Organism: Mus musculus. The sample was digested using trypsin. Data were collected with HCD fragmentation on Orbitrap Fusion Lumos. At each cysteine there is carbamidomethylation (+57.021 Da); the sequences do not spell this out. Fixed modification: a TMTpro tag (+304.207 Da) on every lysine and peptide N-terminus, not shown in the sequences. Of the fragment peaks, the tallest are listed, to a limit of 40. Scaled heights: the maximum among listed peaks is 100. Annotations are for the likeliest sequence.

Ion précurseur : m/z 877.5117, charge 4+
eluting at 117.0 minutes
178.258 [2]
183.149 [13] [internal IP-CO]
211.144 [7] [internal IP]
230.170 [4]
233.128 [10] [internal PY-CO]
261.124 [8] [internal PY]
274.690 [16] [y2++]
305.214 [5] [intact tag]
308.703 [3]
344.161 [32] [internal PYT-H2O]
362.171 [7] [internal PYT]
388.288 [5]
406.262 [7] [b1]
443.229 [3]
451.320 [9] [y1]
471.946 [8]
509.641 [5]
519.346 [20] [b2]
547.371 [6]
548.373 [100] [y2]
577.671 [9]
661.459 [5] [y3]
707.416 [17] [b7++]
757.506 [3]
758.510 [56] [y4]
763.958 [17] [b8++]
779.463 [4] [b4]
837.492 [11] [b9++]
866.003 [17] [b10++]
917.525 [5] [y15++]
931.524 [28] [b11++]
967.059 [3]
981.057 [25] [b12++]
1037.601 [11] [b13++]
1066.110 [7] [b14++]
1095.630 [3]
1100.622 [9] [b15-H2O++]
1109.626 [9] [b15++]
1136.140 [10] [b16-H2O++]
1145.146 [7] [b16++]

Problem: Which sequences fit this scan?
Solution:
1) TIPYSDKLFGMVLGSAPYTVPLPK (confidence 0.99)

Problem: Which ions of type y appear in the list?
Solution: y1, y2, y3, y4 and y15.

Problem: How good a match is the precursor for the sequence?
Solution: The calculated value is m/z 877.5093, and the resulting error is +2.8 ppm.

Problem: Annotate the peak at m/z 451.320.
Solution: The peak at m/z 451.320 comes from y1, that is, the last residue (K), charge 1+.